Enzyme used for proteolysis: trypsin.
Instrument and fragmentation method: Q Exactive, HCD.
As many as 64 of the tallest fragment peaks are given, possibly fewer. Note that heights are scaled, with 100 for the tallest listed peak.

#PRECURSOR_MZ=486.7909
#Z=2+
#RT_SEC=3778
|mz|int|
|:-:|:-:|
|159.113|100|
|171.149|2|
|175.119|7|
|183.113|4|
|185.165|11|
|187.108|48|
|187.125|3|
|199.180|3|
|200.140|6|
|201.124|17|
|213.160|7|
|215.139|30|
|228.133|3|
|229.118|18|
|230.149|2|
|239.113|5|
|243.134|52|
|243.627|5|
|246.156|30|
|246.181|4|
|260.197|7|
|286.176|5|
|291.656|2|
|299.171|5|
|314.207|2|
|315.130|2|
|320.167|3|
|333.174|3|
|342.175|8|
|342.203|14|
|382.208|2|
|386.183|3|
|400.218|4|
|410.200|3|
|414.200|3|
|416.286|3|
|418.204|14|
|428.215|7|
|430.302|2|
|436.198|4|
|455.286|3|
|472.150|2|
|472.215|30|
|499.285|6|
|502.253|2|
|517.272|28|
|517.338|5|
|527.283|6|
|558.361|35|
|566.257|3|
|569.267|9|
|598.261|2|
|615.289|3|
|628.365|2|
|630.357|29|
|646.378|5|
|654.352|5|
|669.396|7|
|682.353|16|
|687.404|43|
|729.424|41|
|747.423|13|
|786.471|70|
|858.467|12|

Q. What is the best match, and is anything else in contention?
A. SVVEAGGIIK [secure, 98%]

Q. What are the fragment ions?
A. a2 at 159.113, y8 at 786.471, b2 at 187.108, y7 at 687.404, y6 at 558.361, y2 at 260.197, y7-H2O at 669.396, b3 at 286.176, internal-AGGI at 299.171, internal-GGI at 228.133, internal-EAGG at 315.130, y4 at 430.302

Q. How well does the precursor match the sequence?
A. The expected m/z is 486.7898, making the error +2.2 ppm.

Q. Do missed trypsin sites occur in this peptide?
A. There are none.

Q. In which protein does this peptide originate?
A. Aspartate--tRNA(Asp/Asn) ligase (aspS, O67589), residues 321 to 330.